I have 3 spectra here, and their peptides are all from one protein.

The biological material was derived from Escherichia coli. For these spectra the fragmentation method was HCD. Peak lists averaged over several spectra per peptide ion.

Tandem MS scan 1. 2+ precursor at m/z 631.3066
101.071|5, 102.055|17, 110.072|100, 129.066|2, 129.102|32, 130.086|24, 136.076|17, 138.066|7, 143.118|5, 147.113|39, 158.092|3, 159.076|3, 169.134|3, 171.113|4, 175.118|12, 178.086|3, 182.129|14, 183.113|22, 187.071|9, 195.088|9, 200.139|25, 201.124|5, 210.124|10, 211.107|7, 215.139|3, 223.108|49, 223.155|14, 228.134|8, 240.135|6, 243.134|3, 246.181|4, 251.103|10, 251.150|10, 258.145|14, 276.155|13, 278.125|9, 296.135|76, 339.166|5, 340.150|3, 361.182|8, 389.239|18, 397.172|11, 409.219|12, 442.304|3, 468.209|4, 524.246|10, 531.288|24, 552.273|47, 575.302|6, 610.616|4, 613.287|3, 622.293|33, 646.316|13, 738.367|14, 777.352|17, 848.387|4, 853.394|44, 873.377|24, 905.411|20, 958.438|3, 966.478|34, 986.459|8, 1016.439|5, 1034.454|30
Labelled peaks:
147.113 y_1
276.155 y_2
389.239 y_3
575.302 y_5
738.367 y_6
853.394 y_7
966.478 y_8
552.273 y_9^2+
159.076 b_2
296.135 b_3
409.219 b_4
524.246 b_5
873.377 b_8
986.459 b_9
129.102 y_1-18
130.086 y_1-17
258.145 y_2-18
278.125 b_3-18
187.071 internal AD
195.088 internal GH
215.139 internal LE-28
223.155 internal HI-28
243.134 internal LE
251.150 internal HI
102.055 imm(E)
110.072 imm(H)
136.076 imm(Y)
Plausible peptides:
- TGHIDYADLEK - 0.99

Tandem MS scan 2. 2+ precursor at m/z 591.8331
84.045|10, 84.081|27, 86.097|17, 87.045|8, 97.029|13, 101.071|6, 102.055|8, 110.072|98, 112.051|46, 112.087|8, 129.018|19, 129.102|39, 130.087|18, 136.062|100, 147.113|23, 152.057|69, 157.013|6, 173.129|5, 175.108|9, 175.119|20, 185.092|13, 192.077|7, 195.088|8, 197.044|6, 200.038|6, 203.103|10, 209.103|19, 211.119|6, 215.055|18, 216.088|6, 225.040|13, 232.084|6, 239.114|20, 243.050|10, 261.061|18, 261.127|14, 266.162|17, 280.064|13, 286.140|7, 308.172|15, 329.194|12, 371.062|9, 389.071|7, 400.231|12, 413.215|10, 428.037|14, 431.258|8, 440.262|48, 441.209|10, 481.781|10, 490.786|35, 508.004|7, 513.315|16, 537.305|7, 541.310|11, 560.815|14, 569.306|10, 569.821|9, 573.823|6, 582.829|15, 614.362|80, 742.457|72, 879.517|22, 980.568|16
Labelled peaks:
175.119 y_1
329.194 y_3
400.231 y_4
513.315 y_5
614.362 y_6
742.457 y_7
879.517 y_8
440.262 y_8^2+
980.568 y_9
490.786 y_9^2+
541.310 y_10^2+
203.103 b_2
441.209 b_4
569.306 b_5
431.258 y_8-18^2+
481.781 y_9-18^2+
185.092 b_2-18
286.140 b_3-18
175.108 a_2
413.215 a_4
582.829 precursor-18^2+
211.119 internal TH-28
239.114 internal TH
266.162 internal HK
84.081 imm(K-17)
86.097 imm(L/I)
110.072 imm(H)
112.087 imm(R-17)
Plausible peptides:
- TTTHKTLAGPR - 0.99

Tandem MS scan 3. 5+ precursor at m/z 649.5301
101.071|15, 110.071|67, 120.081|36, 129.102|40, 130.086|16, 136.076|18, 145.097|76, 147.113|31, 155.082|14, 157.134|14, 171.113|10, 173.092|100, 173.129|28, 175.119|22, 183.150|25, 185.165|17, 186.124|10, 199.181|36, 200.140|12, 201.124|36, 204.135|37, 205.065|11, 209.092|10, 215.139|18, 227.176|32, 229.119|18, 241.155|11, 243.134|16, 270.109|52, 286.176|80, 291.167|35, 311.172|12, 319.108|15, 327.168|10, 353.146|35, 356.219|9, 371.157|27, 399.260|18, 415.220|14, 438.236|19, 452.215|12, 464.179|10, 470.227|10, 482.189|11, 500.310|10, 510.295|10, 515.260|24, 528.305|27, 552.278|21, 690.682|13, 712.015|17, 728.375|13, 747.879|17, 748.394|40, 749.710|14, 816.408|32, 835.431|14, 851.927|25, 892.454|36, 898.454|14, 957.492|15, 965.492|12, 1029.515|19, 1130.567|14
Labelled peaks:
147.113 y_1
204.135 y_2
291.167 y_3
438.236 y_4
552.278 y_5
748.394 y_7
835.431 y_8
892.454 y_9
1029.515 y_10
515.260 y_10^2+
1130.567 y_11
415.220 y_12^3+
747.879 y_15^2+
816.408 y_16^2+
851.927 y_17^2+
965.492 y_19^2+
712.015 y_21^3+
749.710 y_22^3+
173.092 b_2
286.176 b_3
399.260 b_4
528.305 b_5
898.454 b_9
129.102 y_1-18
130.086 y_1-17
186.124 y_2-18
155.082 b_2-18
510.295 b_5-18
145.097 a_2
500.310 a_5
171.113 internal LG
173.129 internal TV-28
199.181 internal LL-28
201.124 internal TV
205.065 internal GM[+15.9949]
215.139 internal LT
227.176 internal LL
243.134 internal LE
270.109 internal PGD
311.172 internal PVN
319.108 internal GM[+15.9949]N
356.219 internal LLE
371.157 internal PGDT
470.227 internal PGDTV
110.071 imm(H)
120.081 imm(F)
Plausible peptides:
- TALLEPGDTVLGM[+15.9949]NLAHGGHLTHGSPVNFSGK - 0.99

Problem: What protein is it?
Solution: Serine hydroxymethyltransferase (glyA, P0A825).

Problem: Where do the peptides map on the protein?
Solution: TALLEPGDTVLGMNLAHGGHLTHGSPVNFSGK (107-138), TGHIDYADLEK (150-160), TTTHKTLAGPR (225-235).

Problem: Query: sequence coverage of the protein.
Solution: Sequence coverage: 54/417 residues, 13%.